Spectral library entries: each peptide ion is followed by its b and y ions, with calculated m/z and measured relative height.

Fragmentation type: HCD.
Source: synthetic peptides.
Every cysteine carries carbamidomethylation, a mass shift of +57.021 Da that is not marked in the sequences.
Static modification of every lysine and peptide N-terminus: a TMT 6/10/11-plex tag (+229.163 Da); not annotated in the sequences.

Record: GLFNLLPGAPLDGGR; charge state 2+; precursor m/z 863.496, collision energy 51
175.119  36 (y1)
232.140  3 (y2)
287.192  74 (b1)
289.162  100 (y3)
400.276  50 (b2)
404.189  6 (y4)
547.344  29 (b3)
614.326  4 (y6)
661.387  66 (b4)
685.363  2 (y7)
742.384  1 (y8)
774.471  10 (b5)
839.437  6 (y9)
887.555  3 (b6)

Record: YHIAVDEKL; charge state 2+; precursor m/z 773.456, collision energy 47
393.234  100 (b1)
489.360  15 (y2)
530.292  85 (b2)
618.402  21 (y3)
643.377  23 (b3)
714.414  14 (b4)
733.429  8 (y4)
813.482  3 (b5)
832.498  4 (y5)
903.535  11 (y6)
928.509  5 (b6)
1016.619  2 (y7)

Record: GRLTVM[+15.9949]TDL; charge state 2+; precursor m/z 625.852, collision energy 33
132.102  5 (y1)
247.129  12 (y2)
329.216  4 (b4++)
348.177  6 (y3)
378.750  6 (b5++)
443.293  2 (b2)
452.268  10 (b6++)
495.212  2 (y4)
502.792  7 (b7++)
560.305  100 (b8++)
657.424  1 (b4)
756.493  4 (b5)
903.528  1 (b6)

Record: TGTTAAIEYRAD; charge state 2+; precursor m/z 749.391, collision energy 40
134.045  4 (y1)
205.082  7 (y2)
331.218  17 (b1)
361.183  9 (y3)
388.239  13 (b2)
489.287  16 (b3)
524.246  82 (y4)
590.335  24 (b4)
647.354  28 (b10++)
653.289  7 (y5)
661.372  50 (b5)
682.872  5 (b11++)
732.409  100 (b6)
766.373  5 (y6)
837.410  7 (y7)
845.493  34 (b7)
908.447  9 (y8)
974.536  33 (b8)
1009.495  8 (y9)
1110.543  5 (y10)
1137.599  6 (b9)
1167.564  18 (y11)

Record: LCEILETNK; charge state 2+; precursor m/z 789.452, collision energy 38
343.254  64 (b1)
376.276  44 (y1)
490.319  35 (y2)
503.285  30 (b2)
591.366  58 (y3)
632.328  100 (b3)
720.409  39 (y4)
745.412  62 (b4)
833.493  42 (y5)
858.496  36 (b5)
946.577  18 (y6)
987.538  32 (b6)
1075.620  7 (y7)
1088.586  9 (b7)
1202.629  4 (b8)
1235.650  17 (y8)

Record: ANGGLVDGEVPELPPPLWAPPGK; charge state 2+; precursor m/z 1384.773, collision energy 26
376.276  3 (y1)
415.250  1 (b2)
433.297  1 (y2)
530.350  3 (y3)
627.403  100 (y4)
642.377  2 (b5)
698.440  18 (y5)
741.446  5 (b6)
856.473  25 (b7)
884.519  6 (y6)
1042.537  9 (b9)
1094.656  3 (y8)
1141.605  42 (b10)
1191.709  7 (y9)
1288.761  52 (y10)
1367.700  6 (b12)
1401.846  3 (y11)
1480.785  39 (b13)
1577.837  2 (b14)
1627.941  10 (y13)
1727.009  1 (y14)
1913.073  2 (y16)